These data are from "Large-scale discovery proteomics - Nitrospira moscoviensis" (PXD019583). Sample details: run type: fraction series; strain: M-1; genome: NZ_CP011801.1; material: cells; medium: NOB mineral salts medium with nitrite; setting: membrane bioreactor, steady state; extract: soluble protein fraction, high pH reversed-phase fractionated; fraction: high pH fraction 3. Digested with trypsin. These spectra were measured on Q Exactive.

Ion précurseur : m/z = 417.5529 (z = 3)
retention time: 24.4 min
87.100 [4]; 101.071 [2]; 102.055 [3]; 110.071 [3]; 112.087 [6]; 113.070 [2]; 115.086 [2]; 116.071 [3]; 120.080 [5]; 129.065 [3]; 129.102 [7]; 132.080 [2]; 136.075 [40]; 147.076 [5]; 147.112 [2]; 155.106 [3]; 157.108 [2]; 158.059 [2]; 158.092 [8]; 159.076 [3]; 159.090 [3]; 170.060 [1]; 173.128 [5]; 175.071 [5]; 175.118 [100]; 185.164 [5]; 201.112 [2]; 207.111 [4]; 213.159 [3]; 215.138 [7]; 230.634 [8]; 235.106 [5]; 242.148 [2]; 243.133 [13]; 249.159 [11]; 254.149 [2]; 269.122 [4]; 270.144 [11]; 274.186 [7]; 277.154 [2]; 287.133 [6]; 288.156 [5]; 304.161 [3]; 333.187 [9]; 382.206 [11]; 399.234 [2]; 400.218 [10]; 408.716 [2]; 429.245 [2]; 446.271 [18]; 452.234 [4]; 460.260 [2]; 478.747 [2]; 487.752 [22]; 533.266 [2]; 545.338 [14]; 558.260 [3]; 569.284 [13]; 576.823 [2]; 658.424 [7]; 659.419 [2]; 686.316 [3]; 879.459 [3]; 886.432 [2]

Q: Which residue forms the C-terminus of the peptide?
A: It is arginine (R).

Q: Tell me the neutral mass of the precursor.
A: 1249.637 Da, from (m/z − 1.00728) × 3.

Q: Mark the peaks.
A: {"y(1)": 175.118, "y(2)": 304.161, "y(3)": 460.260, "y(3)++": 230.634, "y(6)++": 408.716, "y(7)++": 452.234, "y(8)++": 487.752, "y(9)++": 569.284, "b(2)": 277.154, "y(1)-H2O": 157.108, "y(1)-NH3": 158.092, "y(2)-NH3": 287.133, "y(4)-NH3": 558.260, "y(5)-NH3": 686.316, "y(7)-NH3": 886.432, "y(8)-H2O++": 478.747, "a(2)": 249.159, "internal AS": 159.076, "internal YA-CO": 207.111, "internal YA": 235.106, "internal LQ": 242.148, "internal ASLQ": 400.218, "imm. Q": 101.071, "imm. E": 102.055, "imm. R-NH3": 112.087, "imm. Y": 136.075}

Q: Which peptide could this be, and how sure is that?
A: LYASLQDRER (0.99)
Further peaks fit a co-eluting peptide: SSLVLGTR, 2+, precursor 416.75. Ions: b(2) 175.071, b(3) 288.156, y(3) 333.187, y(4) 446.271, y(5) 545.338, y(6) 658.424